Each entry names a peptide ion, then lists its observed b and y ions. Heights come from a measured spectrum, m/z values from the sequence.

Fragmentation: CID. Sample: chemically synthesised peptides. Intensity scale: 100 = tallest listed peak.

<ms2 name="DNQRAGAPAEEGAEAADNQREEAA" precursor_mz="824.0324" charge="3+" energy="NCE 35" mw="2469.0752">
<peaks>
  <ion mz="288.143" intensity="1" annotation="y5++"/>
  <ion mz="290.135" intensity="1" annotation="y3"/>
  <ion mz="352.172" intensity="1" annotation="y6++"/>
  <ion mz="357.170" intensity="1" annotation="b7++"/>
  <ion mz="358.136" intensity="1" annotation="b3"/>
  <ion mz="409.194" intensity="1" annotation="y7++"/>
  <ion mz="419.177" intensity="4" annotation="y4"/>
  <ion mz="466.707" intensity="1" annotation="y8++"/>
  <ion mz="502.226" intensity="1" annotation="y9++"/>
  <ion mz="505.736" intensity="1" annotation="b10++"/>
  <ion mz="514.237" intensity="4" annotation="b4"/>
  <ion mz="537.744" intensity="1" annotation="y10++"/>
  <ion mz="570.257" intensity="3" annotation="b11++"/>
  <ion mz="575.278" intensity="15" annotation="y5"/>
  <ion mz="585.274" intensity="3" annotation="b5"/>
  <ion mz="598.768" intensity="5" annotation="b12++"/>
  <ion mz="602.265" intensity="1" annotation="y11++"/>
  <ion mz="634.287" intensity="18" annotation="b13++"/>
  <ion mz="637.784" intensity="4" annotation="y12++"/>
  <ion mz="642.295" intensity="4" annotation="b6"/>
  <ion mz="666.295" intensity="3" annotation="y13++"/>
  <ion mz="698.808" intensity="37" annotation="b14++"/>
  <ion mz="703.337" intensity="8" annotation="y6"/>
  <ion mz="713.333" intensity="24" annotation="b7"/>
  <ion mz="730.816" intensity="12" annotation="y14++"/>
  <ion mz="734.327" intensity="65" annotation="b15++"/>
  <ion mz="769.845" intensity="49" annotation="b16++"/>
  <ion mz="810.385" intensity="1" annotation="b8"/>
  <ion mz="817.380" intensity="5" annotation="y7"/>
  <ion mz="827.359" intensity="7" annotation="b17++"/>
  <ion mz="879.382" intensity="11" annotation="y17++"/>
  <ion mz="881.422" intensity="3" annotation="b9"/>
  <ion mz="884.380" intensity="22" annotation="b18++"/>
  <ion mz="914.901" intensity="14" annotation="y18++"/>
  <ion mz="932.407" intensity="25" annotation="y8"/>
  <ion mz="943.412" intensity="2" annotation="y19++"/>
  <ion mz="948.409" intensity="53" annotation="b19++"/>
  <ion mz="978.930" intensity="2" annotation="y20++"/>
  <ion mz="1003.444" intensity="18" annotation="y9"/>
  <ion mz="1010.465" intensity="5" annotation="b10"/>
  <ion mz="1026.460" intensity="41" annotation="b20++"/>
  <ion mz="1056.981" intensity="3" annotation="y21++"/>
  <ion mz="1074.481" intensity="8" annotation="y10"/>
  <ion mz="1090.981" intensity="46" annotation="b21++"/>
  <ion mz="1121.010" intensity="1" annotation="y22++"/>
  <ion mz="1139.508" intensity="4" annotation="b11"/>
  <ion mz="1155.503" intensity="100" annotation="b22++"/>
  <ion mz="1191.021" intensity="2" annotation="b23++"/>
  <ion mz="1196.529" intensity="2" annotation="b12"/>
  <ion mz="1203.524" intensity="3" annotation="y11"/>
  <ion mz="1267.566" intensity="3" annotation="b13"/>
  <ion mz="1274.561" intensity="1" annotation="y12"/>
  <ion mz="1331.582" intensity="1" annotation="y13"/>
  <ion mz="1396.609" intensity="2" annotation="b14"/>
  <ion mz="1460.625" intensity="2" annotation="y14"/>
  <ion mz="1467.646" intensity="1" annotation="b15"/>
  <ion mz="1653.710" intensity="1" annotation="b17"/>
</peaks>
</ms2>

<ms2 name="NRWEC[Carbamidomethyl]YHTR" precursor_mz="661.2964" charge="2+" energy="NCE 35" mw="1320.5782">
<peaks>
  <ion mz="271.151" intensity="20" annotation="b2"/>
  <ion mz="276.167" intensity="19" annotation="y2"/>
  <ion mz="373.656" intensity="1" annotation="b5++"/>
  <ion mz="413.226" intensity="13" annotation="y3"/>
  <ion mz="433.185" intensity="3" annotation="y6++"/>
  <ion mz="455.187" intensity="3" annotation="b6++"/>
  <ion mz="457.231" intensity="6" annotation="b3"/>
  <ion mz="523.717" intensity="14" annotation="b7++"/>
  <ion mz="526.224" intensity="4" annotation="y7++"/>
  <ion mz="574.241" intensity="50" annotation="b8++"/>
  <ion mz="586.273" intensity="61" annotation="b4"/>
  <ion mz="604.275" intensity="22" annotation="y8++"/>
  <ion mz="736.320" intensity="100" annotation="y5"/>
  <ion mz="746.304" intensity="13" annotation="b5"/>
  <ion mz="865.362" intensity="34" annotation="y6"/>
  <ion mz="909.367" intensity="35" annotation="b6"/>
  <ion mz="1046.426" intensity="16" annotation="b7"/>
  <ion mz="1051.441" intensity="69" annotation="y7"/>
  <ion mz="1147.474" intensity="24" annotation="b8"/>
</peaks>
</ms2>

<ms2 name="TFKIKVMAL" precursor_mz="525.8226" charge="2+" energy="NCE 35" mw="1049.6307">
<peaks>
  <ion mz="203.139" intensity="27" annotation="y2"/>
  <ion mz="249.123" intensity="26" annotation="b2"/>
  <ion mz="281.175" intensity="1" annotation="y5++"/>
  <ion mz="334.180" intensity="7" annotation="y3"/>
  <ion mz="337.717" intensity="1" annotation="y6++"/>
  <ion mz="359.237" intensity="7" annotation="b6++"/>
  <ion mz="377.218" intensity="12" annotation="b3"/>
  <ion mz="401.765" intensity="82" annotation="y7++"/>
  <ion mz="424.757" intensity="10" annotation="b7++"/>
  <ion mz="433.248" intensity="6" annotation="y4"/>
  <ion mz="460.275" intensity="70" annotation="b8++"/>
  <ion mz="475.299" intensity="19" annotation="y8++"/>
  <ion mz="490.302" intensity="39" annotation="b4"/>
  <ion mz="561.343" intensity="41" annotation="y5"/>
  <ion mz="618.397" intensity="7" annotation="b5"/>
  <ion mz="674.427" intensity="97" annotation="y6"/>
  <ion mz="717.466" intensity="17" annotation="b6"/>
  <ion mz="802.522" intensity="100" annotation="y7"/>
  <ion mz="848.506" intensity="26" annotation="b7"/>
  <ion mz="919.543" intensity="16" annotation="b8"/>
  <ion mz="949.590" intensity="1" annotation="y8"/>
</peaks>
</ms2>